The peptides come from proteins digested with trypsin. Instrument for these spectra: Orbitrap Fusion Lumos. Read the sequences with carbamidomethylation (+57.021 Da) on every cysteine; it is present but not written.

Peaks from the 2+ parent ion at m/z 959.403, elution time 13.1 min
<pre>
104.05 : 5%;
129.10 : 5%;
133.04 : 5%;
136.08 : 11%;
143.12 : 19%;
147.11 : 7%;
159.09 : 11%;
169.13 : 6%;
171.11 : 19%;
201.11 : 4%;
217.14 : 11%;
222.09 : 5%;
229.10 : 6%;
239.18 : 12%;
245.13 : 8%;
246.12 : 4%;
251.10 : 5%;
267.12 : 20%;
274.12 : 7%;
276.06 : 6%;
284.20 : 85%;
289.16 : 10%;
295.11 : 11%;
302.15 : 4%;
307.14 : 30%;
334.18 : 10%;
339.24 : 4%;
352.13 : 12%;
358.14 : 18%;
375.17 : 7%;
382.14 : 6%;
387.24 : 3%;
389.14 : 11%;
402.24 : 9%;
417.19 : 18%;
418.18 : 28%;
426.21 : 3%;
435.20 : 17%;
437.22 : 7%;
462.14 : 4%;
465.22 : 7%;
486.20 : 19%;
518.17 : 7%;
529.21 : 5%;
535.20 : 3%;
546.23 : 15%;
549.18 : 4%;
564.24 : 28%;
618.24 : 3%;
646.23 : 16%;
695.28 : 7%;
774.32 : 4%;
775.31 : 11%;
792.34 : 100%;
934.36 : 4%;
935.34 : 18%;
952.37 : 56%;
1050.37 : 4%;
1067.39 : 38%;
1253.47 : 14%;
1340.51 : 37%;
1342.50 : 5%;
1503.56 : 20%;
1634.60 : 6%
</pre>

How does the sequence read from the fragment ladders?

For precursor m/z 959.403 and charge 2+: neutral mass 1916.791 Da.

y series, read from the C-terminus, beginning at water plus a proton (19.018):
y1 147.11: +128.09 = K
y2 307.14: +160.03 = C(+57.02)
y3 435.20: +128.06 = Q
y4 564.24: +129.04 = E
y5 695.28: +131.04 = M
y6 792.34: +97.06 = P
y7 952.37: +160.03 = C(+57.02)
y8 1067.39: +115.02 = D
y9 1253.47: +186.08 = W
y10 1340.51: +87.04 = S
y11 1503.56: +163.05 = Y
y12 1634.60: +131.04 = M
From the end of the y ladder to the whole peptide (MH+): 283.20 = residues left unassigned

b ladder, starting at 1.007 for a proton, read from the N-terminus:
b2 171.11: +170.10 = a gap that fits A + V, or G + L/I (order open)
b3 284.20: +113.09 = L/I

Together the steps give [170.10]LMYSWDCPMEQCK, with each open stretch written as its mass. L stands for leucine or isoleucine, which have the same mass.

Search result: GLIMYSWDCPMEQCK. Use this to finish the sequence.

170.10 Da is GL, whose residues add up to 170.106.
Peptide mass: 1916.793 Da (calculated).

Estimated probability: 99%
Assignments:
  104.05 imm(M)
  129.10 y1-H2O
  133.04 imm(C(cam))
  136.08 imm(Y)
  143.12 a2
  147.11 y1
  159.09 imm(W)
  171.11 b2
  201.11 int PM-CO
  217.14 int IM-CO
  229.10 int PM
  245.13 int IM
  246.12 int SW-CO
  251.10 int YS
  267.12 int MY-CO
  274.12 int SW
  276.06 int DC
  284.20 b3
  295.11 int MY
  307.14 y2
  358.14 int PME
  382.14 int MYS
  417.19 y3-H2O
  418.18 y3-NH3
  435.20 y3
  462.14 int WDC
  486.20 int PMEQ
  518.17 int CPME
  546.23 y4-H2O
  549.18 int SWDC
  564.24 y4
  618.24 y9-H2O^2
  646.23 int PMEQC
  695.28 y5
  774.32 y6-H2O
  775.31 y6-NH3
  792.34 y6
  934.36 y7-H2O
  935.34 y7-NH3
  952.37 y7
  1050.37 y8-NH3
  1067.39 y8
  1253.47 y9
  1340.51 y10
  1503.56 y11
  1634.60 y12